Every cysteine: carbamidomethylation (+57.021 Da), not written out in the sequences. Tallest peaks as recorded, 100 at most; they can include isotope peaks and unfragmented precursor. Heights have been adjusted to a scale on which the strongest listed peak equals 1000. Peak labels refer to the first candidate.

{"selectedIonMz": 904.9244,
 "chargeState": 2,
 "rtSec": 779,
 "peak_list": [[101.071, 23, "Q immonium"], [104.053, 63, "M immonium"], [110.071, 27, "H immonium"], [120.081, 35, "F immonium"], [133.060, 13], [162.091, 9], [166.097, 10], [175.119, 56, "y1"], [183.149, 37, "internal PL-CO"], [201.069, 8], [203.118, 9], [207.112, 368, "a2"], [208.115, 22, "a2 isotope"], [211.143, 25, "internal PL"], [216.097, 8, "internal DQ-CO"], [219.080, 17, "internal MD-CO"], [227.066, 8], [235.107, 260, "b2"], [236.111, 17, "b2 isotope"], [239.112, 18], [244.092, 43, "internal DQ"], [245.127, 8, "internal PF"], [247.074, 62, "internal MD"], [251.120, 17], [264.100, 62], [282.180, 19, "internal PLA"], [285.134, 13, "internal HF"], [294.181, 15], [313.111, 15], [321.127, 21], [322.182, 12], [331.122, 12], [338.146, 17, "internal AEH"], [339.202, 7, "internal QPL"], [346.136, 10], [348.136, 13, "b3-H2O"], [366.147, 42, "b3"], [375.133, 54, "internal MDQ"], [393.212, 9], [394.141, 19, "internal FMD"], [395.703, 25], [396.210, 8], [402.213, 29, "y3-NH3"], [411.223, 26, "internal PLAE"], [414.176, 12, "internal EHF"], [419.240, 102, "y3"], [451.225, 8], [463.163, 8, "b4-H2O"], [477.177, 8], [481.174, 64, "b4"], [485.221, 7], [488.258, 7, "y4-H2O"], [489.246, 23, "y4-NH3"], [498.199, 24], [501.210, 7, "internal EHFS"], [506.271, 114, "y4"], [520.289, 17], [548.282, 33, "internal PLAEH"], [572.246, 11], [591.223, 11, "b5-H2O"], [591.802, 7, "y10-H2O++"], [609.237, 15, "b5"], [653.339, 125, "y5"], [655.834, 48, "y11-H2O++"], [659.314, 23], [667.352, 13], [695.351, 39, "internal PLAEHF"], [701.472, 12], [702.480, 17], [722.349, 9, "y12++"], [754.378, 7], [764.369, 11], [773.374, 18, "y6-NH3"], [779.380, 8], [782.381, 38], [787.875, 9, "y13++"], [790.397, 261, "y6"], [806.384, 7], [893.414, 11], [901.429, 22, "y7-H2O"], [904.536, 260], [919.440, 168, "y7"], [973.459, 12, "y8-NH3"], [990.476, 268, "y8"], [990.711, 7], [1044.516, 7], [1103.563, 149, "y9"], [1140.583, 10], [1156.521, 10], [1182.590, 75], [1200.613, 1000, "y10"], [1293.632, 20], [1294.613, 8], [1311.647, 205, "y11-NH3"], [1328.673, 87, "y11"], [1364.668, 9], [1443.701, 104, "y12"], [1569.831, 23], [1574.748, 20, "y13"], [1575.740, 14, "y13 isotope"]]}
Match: SFMDQPLAEHFSPFR, secure, 99%
Theoretical neutral mass: 1807.8352 Da
Precursor mass error: -0.5 ppm
Observed mass: 1807.834 Da
Stretches of unproven order: S1-F2, P13-F14

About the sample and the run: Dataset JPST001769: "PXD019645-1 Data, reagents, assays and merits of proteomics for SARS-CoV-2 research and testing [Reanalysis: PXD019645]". The peptides result from digestion with trypsin. Spectrometer: Orbitrap Fusion Lumos.